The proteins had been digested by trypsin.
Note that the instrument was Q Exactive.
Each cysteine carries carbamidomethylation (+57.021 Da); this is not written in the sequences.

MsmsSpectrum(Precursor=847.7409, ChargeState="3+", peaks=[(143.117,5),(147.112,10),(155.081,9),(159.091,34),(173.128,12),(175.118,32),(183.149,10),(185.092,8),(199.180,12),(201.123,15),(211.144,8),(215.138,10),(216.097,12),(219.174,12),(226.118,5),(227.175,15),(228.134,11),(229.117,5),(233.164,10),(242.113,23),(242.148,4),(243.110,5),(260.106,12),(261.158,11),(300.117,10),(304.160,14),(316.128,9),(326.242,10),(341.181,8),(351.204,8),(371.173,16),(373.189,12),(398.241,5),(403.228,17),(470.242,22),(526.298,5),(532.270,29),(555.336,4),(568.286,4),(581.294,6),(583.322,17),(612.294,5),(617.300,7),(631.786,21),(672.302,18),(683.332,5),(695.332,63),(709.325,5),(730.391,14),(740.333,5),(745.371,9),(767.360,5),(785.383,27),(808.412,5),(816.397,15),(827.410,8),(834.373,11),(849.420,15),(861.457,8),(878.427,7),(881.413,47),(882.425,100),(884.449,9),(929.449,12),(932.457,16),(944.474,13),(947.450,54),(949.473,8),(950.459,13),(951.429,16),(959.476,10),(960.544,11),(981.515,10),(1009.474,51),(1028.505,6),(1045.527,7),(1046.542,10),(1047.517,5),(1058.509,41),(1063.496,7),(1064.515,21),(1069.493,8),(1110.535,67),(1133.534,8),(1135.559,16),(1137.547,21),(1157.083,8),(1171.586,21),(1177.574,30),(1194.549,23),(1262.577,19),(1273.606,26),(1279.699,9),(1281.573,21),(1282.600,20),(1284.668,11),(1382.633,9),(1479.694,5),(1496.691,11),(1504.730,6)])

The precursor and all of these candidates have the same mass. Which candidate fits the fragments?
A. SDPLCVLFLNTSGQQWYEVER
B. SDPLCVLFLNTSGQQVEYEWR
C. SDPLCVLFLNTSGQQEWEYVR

Final answer: A, SDPLCVLFLNTSGQQWYEVER. Counting the matched b and y ions gives 17 for A, 13 for B and 13 for C.

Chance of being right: 0.99
Annotation: Imm-W 159.09; y(1) 175.12; b(3) 300.12; y(2) 304.16; internal PLC 371.17; internal LCV 373.19; y(3) 403.23; internal PLCV 470.24; y(4) 532.27; internal PLCVL 583.32; b(6) 672.30; y(5) 695.33; internal PLCVLF 730.39; y(12)-NH3^2+ 740.33; b(7) 785.38; y(6) 881.41; b(8) 932.46; y(7) 1009.47; b(9) 1045.53; y(8) 1137.55; y(9) 1194.55; y(10) 1281.57; y(11) 1382.63; y(12) 1496.69